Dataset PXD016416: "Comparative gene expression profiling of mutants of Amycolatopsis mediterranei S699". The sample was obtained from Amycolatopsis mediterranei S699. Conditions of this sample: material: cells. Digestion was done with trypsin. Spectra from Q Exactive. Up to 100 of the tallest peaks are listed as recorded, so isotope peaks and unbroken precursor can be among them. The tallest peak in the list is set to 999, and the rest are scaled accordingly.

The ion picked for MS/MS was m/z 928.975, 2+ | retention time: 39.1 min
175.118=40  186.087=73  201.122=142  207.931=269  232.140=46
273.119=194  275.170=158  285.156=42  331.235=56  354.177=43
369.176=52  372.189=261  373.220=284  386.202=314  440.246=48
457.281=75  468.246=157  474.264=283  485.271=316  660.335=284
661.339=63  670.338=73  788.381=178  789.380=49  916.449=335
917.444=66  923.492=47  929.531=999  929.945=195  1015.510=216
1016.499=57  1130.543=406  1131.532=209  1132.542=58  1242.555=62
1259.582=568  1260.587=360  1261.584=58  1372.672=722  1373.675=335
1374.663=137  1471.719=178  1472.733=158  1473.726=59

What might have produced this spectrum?
LSGQVLEDVQQGETPTR
Probability correct: 0.99
Close rivals: none close

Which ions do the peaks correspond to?
m/z 175.12: y1+
m/z 186.09: internal-GQ
m/z 201.12: b2+
m/z 273.12: internal-SGQ
m/z 285.16: internal-GQV
m/z 369.18: b4-NH3+
m/z 372.19: internal-SGQV
m/z 373.22: y3+
m/z 386.20: b4+
m/z 468.25: b5-NH3+
m/z 474.26: y4+
m/z 485.27: b5+
m/z 660.34: y6+
m/z 661.34: y6+ iso1
m/z 788.38: y7+
m/z 789.38: y7+ iso1
m/z 916.45: y8+
m/z 923.49: b9-H2O+
m/z 1015.51: y9+
m/z 1130.54: y10+
m/z 1242.56: y11-NH3+
m/z 1259.58: y11+
m/z 1260.59: y11+ iso1
m/z 1261.58: y11+ iso2
m/z 1372.67: y12+
m/z 1373.68: y12+ iso1
m/z 1471.72: y13+
m/z 1472.73: y13+ iso1
m/z 1473.73: y13+ iso2

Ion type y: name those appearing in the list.
y1, y3, y4, y6, y7, y8, y9, y10, y11, y12 and y13.

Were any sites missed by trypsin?
No, none.